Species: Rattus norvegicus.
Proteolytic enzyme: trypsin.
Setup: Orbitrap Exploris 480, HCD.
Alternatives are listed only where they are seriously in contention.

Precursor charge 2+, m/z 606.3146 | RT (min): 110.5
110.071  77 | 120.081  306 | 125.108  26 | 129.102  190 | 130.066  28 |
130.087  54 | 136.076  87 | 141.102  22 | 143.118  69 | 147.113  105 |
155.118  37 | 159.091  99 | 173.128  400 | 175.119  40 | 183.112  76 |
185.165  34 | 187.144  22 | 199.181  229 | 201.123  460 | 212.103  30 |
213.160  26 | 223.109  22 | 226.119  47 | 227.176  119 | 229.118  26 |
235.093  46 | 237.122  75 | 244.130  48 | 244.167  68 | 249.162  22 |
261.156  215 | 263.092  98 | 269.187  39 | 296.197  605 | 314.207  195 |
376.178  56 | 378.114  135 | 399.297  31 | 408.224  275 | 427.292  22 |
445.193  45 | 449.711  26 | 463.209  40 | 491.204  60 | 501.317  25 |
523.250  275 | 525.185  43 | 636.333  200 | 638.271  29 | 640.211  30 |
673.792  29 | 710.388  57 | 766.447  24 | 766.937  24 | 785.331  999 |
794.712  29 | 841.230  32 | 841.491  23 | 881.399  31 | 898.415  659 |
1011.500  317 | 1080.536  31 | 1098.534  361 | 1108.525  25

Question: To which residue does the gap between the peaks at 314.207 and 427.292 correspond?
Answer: For a gap of 113.085, the match is leucine or isoleucine (L/I), with residue mass 113.084.

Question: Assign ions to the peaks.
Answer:
* 147.113 = y1
* 261.156 = y2
* 408.224 = y3
* 523.250 = y4
* 636.333 = y5
* 785.331 = y6
* 898.415 = y7
* 449.711 = y7++
* 1011.500 = y8
* 1098.534 = y9
* 201.123 = b2
* 314.207 = b3
* 427.292 = b4
* 129.102 = y1-H2O
* 130.087 = y1-NH3
* 244.130 = y2-NH3
* 183.112 = b2-H2O
* 296.197 = b3-H2O
* 173.128 = a2
* 399.297 = a4
* 199.181 = int LL-CO
* 227.176 = int LL
* 229.118 = int ID
* 378.114 = int C[Methylthio]ID
* 525.185 = int C[Methylthio]IDF
* 120.081 = F immonium

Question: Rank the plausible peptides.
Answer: LSLLC[Methylthio]IDFNK
P(correct): 0.99
Runners-up: none found

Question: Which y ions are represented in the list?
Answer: y1, y2, y3, y4, y5, y6, y7, y8 and y9.

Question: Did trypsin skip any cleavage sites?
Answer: It has none.

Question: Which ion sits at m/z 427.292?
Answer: That's b4 at m/z 427.292, in other words the first 4 residues (LSLL), charge 1+.